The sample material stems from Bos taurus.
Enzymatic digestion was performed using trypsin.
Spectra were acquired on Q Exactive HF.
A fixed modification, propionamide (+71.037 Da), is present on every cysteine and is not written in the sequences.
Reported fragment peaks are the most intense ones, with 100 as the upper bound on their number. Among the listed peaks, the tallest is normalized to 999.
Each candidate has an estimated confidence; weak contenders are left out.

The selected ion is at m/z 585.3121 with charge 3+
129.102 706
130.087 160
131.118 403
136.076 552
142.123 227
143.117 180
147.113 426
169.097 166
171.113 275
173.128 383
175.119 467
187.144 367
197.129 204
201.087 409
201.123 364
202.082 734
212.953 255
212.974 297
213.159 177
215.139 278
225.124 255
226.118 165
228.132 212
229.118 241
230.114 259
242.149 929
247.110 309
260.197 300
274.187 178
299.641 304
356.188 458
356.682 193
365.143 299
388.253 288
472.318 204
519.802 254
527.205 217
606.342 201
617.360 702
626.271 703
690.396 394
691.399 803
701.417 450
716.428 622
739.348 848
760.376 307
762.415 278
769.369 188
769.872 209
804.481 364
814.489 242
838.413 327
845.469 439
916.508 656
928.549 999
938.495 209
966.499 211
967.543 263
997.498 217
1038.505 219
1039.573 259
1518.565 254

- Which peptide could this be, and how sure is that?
  M(+15.99)QHNVLVAEVTQQLK
Reliability: 0.99

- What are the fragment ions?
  {"129.102": "y1-H2O", "130.087": "y1-NH3", "147.113": "y1", "260.197": "y2", "388.253": "y3", "527.205": "b4", "617.360": "y5", "626.271": "b5", "716.428": "y6", "739.348": "b6", "838.413": "b7", "845.469": "y7", "916.508": "y8", "1038.505": "b9"}

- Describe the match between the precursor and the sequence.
  Computed m/z 585.3137, giving -2.7 ppm error.